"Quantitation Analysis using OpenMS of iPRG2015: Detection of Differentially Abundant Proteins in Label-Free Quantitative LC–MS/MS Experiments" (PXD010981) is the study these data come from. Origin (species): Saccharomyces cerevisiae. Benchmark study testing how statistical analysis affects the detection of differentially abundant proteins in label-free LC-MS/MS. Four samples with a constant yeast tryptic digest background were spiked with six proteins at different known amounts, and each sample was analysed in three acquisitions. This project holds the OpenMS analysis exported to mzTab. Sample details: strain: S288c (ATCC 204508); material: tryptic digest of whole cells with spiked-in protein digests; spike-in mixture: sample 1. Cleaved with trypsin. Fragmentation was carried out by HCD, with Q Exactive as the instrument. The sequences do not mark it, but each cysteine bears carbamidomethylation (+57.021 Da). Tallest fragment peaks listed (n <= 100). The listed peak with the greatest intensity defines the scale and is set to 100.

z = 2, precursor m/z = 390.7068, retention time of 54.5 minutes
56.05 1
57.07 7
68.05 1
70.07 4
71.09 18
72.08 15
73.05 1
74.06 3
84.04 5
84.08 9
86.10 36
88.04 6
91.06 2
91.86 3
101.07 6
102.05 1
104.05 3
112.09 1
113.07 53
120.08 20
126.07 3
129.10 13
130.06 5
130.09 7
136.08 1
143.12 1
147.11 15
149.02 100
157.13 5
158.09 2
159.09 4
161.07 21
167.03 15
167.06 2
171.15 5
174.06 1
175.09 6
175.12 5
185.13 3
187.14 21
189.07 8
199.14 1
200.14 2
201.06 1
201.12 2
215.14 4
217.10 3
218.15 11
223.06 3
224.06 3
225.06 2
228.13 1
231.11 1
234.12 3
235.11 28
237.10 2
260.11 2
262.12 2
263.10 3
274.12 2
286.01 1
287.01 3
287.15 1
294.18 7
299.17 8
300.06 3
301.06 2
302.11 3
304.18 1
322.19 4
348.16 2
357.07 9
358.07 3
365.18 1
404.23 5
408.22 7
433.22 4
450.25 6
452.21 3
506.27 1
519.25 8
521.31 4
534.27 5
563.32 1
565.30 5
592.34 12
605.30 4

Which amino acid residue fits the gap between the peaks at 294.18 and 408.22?
Gap of 114.04 observed, consistent with residue mass 114.04 for asparagine (N).

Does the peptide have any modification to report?
No.

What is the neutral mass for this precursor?
The m/z less the proton mass (1.00728), all multiplied by 2, is 779.399 Da.

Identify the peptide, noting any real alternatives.
  GMAINFK, 98%

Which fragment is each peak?
- imm(K-NH3), 84.08
- imm(L/I), 86.10
- imm(M), 104.05
- imm(F), 120.08
- y1-H2O, 129.10
- y1-NH3, 130.09
- y1, 147.11
- a2, 161.07
- b2, 189.07
- b3, 260.11
- y2, 294.18
- internal AIN, 299.17
- y3, 408.22
- y4, 521.31
- y5, 592.34

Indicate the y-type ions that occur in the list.
y1, y2, y3, y4 and y5.

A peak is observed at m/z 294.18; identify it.
Ion: y2. m/z: 294.18. Corresponds to the last 2 residues (FK), charge 1+.

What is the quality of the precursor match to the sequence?
m/z calculated: 390.7073. Resulting error: -1.2 ppm.